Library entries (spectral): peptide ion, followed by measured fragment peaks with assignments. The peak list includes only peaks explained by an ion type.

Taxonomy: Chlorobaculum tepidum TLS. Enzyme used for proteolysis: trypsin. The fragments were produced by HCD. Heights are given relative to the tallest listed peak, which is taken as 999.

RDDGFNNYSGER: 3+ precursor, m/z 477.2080
[
#1 361.183 539 <y3>
#2 387.164 265 <b3>
#3 444.184 724 <b4>
#4 448.215 999 <y4>
#5 591.253 450 <b5>
#6 705.294 228 <b6>
#7 819.340 249 <b7>
]
Match confidence: high

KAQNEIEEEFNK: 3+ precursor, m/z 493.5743
[
#1 183.113 63 <b2-17>
#2 200.139 138 <b2>
#3 215.139 157 <EI-28 internal>
#4 226.082 86 <NE-18 internal>
#5 241.081 264 <EE-18 internal>
#6 243.134 251 <EI internal>
#7 243.145 52 <y2-18>
#8 244.092 76 <NE internal>
#9 244.129 134 <y2-17>
#10 259.092 179 <EE internal>
#11 261.155 420 <y2>
#12 262.119 91 <FN internal>
#13 277.632 100 <b5-17^2>
#14 286.145 92 <b5^2>
#15 311.171 120 <b3-17>
#16 328.198 120 <b3>
#17 370.125 154 <EEE-18 internal>
#18 372.151 119 <QNE internal>
#19 388.134 62 <EEE internal>
#20 398.203 94 <b7-18^2>
#21 408.224 372 <y3>
#22 425.214 359 <b4-17>
#23 442.241 136 <b4>
#24 443.188 90 <AQNE internal>
#25 519.257 127 <y4-18>
#26 536.246 104 <b9^2>
#27 537.267 235 <y4>
#28 543.288 107 <a5>
#29 553.273 147 <b5-18>
#30 554.257 354 <b5-17>
#31 571.283 999 <b5>
#32 631.292 285 <y10-18^2>
#33 648.299 110 <y5-18>
#34 666.309 337 <y5>
#35 684.368 213 <b6>
#36 777.341 293 <y6-18>
#37 795.352 694 <y6>
#38 908.438 112 <y7>
]
Match confidence: high

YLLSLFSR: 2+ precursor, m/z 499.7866
[
#1 183.112 33 <LS-18 internal>
#2 201.123 55 <LS internal>
#3 245.124 44 <y2-17>
#4 249.159 627 <a2>
#5 262.153 27 <y2>
#6 277.155 227 <b2>
#7 296.196 63 <LLS-18 internal>
#8 314.207 27 <LLS internal>
#9 392.193 63 <y3-17>
#10 409.219 96 <y3>
#11 522.303 103 <y4>
#12 609.335 455 <y5>
#13 704.410 71 <y6-18>
#14 705.395 46 <y6-17>
#15 722.419 999 <y6>
#16 835.502 148 <y7>
]
Match confidence: high